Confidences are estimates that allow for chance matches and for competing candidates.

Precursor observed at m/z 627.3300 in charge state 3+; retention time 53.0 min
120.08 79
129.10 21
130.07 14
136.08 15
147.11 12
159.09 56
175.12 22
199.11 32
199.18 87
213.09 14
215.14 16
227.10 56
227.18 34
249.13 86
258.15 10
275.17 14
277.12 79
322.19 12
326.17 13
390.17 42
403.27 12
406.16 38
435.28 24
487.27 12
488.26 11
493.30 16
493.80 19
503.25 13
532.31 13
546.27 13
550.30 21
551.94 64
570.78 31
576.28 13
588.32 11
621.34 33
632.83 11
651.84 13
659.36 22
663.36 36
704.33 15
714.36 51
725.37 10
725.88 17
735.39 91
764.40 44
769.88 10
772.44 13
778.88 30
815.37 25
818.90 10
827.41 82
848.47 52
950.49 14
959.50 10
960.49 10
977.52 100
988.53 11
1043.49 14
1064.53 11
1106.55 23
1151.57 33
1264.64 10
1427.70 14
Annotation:
175.12 y1+
1064.53 y8+
1151.57 y9+
576.28 y9++
1264.64 y10+
632.83 y10++
1427.70 y11+
714.36 y11++
778.88 y12++
827.41 y13++
551.94 y13+++
227.18 b2+
769.88 y12-H2O++
818.90 y13-NH3++
199.18 a2+
390.17 PEY internal
488.26 MEKV internal
503.25 LPEY internal
136.08 Imm-Y
159.09 Imm-W
Leading candidate: ILPEYLSN[+0.9840]WTMEKVR
Estimated probability: 70%
Competing matches: ILPEYLSNWTMEKVR[+0.9840] - 30%
Protein: Apoptosis-inducing factor 1, mitochondrial (AIFM1, O95831); Species: Homo sapiens

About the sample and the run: Sample from Homo sapiens. The enzyme used for digestion was trypsin. Frag. method: HCD.